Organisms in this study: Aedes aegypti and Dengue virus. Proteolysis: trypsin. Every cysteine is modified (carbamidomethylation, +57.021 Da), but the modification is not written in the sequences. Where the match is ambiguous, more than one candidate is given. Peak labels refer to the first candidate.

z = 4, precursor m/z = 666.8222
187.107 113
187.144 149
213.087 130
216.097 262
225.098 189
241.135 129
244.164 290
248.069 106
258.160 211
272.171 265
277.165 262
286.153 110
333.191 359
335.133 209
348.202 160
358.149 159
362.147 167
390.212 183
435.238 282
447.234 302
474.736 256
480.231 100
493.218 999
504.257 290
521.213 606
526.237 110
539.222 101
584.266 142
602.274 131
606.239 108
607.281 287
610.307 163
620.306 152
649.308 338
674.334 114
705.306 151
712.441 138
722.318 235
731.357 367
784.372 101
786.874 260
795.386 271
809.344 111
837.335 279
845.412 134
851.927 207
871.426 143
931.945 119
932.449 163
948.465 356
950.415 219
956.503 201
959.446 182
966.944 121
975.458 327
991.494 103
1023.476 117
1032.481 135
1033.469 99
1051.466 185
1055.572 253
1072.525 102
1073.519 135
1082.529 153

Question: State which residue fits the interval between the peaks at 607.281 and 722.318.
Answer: The peaks are 115.037 apart, matching asparagine (N) with deamidation with residue mass 115.027.

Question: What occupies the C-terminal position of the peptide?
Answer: The residue is lysine (K).

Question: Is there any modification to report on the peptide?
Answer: Yes, record deamidation on N18.

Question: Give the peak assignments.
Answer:
435.238: y3 +CKK
607.281: y5 +GD
722.318: y6 +N[Deamidated]
991.494: y8 +RL
610.307: y10(2+) +LD
674.334: y11(2+) +Q
731.357: y12(2+) +N
795.386: y13(2+) +Q
851.927: y14(2+) +L
931.945: y15(2+) +C
975.458: y16(2+) +S
1082.529: y18(2+) +TI
187.107: b2 +VS
602.274: b6
786.874: y13-17(2+)
966.944: y16-17(2+)
1023.476: y17-17(2+)
1073.519: y18-18(2+)
584.266: b6-18
784.372: b8-18
932.449: y15(2+)+i

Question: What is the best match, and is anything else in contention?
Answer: VSQGETISCLQNQLDRLN[Deamidated]GDCKK [98%]

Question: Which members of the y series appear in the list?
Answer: y3, y5, y6, y8, y10, y11, y12, y13, y14, y15, y16 and y18.